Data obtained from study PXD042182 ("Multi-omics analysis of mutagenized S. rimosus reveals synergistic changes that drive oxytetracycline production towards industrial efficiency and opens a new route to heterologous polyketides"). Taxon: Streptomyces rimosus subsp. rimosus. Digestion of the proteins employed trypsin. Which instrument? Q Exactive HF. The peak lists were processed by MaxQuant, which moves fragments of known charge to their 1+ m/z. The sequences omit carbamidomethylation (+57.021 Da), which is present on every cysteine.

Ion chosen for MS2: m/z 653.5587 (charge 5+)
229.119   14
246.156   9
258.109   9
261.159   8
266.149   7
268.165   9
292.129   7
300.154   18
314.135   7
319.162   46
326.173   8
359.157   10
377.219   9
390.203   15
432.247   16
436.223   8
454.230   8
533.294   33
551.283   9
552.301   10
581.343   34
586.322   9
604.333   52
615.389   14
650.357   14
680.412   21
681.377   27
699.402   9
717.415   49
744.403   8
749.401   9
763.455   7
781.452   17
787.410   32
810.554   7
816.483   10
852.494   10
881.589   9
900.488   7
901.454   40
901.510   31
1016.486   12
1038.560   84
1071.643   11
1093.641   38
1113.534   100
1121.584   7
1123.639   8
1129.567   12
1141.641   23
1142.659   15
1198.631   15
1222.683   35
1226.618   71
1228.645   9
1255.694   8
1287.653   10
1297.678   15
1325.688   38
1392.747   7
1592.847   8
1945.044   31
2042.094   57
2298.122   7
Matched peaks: 1038.560 = b11; 2042.094 = y20; 604.333 = y6; 717.415 = y7; 319.162 = y3; 1222.683 = b13; 581.343 = b6; 533.294 = y5; 1945.044 = y19; 681.377 = y20³⁺; 1141.641 = y11; 680.412 = b7; 300.154 = internal ADI; 781.452 = b8; 432.247 = y4; 229.119 = internal DI; 359.157 = internal TAAD; 852.494 = b9; 816.483 = y8; 551.283 = internal PPAGVE; 258.109 = internal AAD; 586.322 = y6-H2O; 268.165 = internal PGL; 699.402 = y7-H2O; 1255.694 = y12; 454.230 = internal PAGVE; 1123.639 = y11-H2O; 326.173 = internal PDL; 1392.747 = y13; 763.455 = b8-H2O; 266.149 = internal APP
Candidates, best first:
#1 KQGPGLVTAADIAPPAGVEVHNPDLVLATLN[+0.9840]GK: highly likely, 95%
Mods: deamidation on N31
Molecular formula: C145H239N39O46
Calculated monoisotopic mass: 3262.7561 Da
Mass error: +0.3 ppm
Matched intensity: 53%
Organism: Streptomyces rimosus
Observed mass: 3262.757 Da
Stretches of unproven order: K1-L6, A10-D11, I12-A13, P15-V20, P23-L25, N31-K33